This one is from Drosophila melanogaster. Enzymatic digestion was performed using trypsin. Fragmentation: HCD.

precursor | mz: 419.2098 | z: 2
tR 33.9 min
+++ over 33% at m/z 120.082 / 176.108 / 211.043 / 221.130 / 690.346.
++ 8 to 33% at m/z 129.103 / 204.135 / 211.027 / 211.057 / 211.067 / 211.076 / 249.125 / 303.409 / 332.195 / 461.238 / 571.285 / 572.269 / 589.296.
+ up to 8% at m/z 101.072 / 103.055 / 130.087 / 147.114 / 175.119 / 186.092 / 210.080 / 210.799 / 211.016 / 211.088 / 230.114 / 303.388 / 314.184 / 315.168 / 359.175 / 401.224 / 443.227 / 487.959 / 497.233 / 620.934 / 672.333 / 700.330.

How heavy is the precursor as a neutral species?
836.405 Da, obtained as 2 × (m/z − 1.00728).

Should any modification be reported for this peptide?
No.

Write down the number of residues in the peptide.
Residue count: 7.

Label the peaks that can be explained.
imm Q at 101.07, imm F at 120.08, y1-H2O at 129.10, y1-NH3 at 130.09, y1 at 147.11, y2 at 204.14, a2 at 221.13, TQ internal at 230.11, b2 at 249.13, y3-H2O at 314.18, y3-NH3 at 315.17, y3 at 332.20, b3-H2O at 359.18, y4-H2O at 443.23, y4 at 461.24, y5-H2O at 571.29, y5-NH3 at 572.27, y5 at 589.30, y6-H2O at 672.33, y6 at 690.35

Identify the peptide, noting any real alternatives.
{"FTQEQGK": "99%"}

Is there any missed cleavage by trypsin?
None were missed.

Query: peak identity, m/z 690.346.
Peak m/z 690.346 -> y6: the last 6 residues (TQEQGK), charge 1+.

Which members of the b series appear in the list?
b2.